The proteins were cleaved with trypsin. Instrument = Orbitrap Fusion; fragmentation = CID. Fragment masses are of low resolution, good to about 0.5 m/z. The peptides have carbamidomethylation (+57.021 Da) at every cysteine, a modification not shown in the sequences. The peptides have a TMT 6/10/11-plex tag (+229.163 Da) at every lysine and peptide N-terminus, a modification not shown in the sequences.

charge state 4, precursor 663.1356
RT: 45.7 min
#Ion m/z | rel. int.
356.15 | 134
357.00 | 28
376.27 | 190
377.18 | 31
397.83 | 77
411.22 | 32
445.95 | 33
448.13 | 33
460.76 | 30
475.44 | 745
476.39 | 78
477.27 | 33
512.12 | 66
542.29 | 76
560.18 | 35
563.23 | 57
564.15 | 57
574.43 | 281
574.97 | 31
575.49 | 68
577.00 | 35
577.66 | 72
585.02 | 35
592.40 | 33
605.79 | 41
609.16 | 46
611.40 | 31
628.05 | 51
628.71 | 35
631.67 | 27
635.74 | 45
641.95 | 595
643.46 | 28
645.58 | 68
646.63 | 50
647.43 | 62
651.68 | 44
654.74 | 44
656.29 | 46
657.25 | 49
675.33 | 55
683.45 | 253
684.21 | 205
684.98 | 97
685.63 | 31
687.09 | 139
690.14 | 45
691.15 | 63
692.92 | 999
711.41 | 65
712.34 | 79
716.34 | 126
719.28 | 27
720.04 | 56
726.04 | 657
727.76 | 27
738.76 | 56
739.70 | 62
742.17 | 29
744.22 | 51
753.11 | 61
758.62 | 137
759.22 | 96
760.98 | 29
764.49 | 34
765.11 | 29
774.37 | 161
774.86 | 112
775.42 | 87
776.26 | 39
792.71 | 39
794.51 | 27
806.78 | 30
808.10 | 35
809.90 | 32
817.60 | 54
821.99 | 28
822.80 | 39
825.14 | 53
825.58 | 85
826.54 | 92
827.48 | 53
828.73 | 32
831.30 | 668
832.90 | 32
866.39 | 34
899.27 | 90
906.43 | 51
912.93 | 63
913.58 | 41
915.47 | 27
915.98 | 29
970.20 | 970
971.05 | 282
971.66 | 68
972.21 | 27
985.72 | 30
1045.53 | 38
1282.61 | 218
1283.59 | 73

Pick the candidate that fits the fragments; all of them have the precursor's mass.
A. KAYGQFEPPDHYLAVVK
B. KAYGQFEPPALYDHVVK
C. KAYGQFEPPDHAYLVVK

B, which is KAYGQFEPPALYDHVVK.

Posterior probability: 99%
Peak annotations: {"y1": 376.27, "y2": 475.44, "y3": 574.43, "y4": 711.41, "y4²⁺": 356.15, "y5": 826.54, "b7": 1282.61, "b7²⁺": 641.95, "b10²⁺": 774.37, "b11²⁺": 831.30, "b13²⁺": 970.20, "b14³⁺": 692.92, "b15³⁺": 726.04, "y1+i": 377.18, "y2+i": 476.39, "y5+i": 827.48, "b7+i": 1283.59}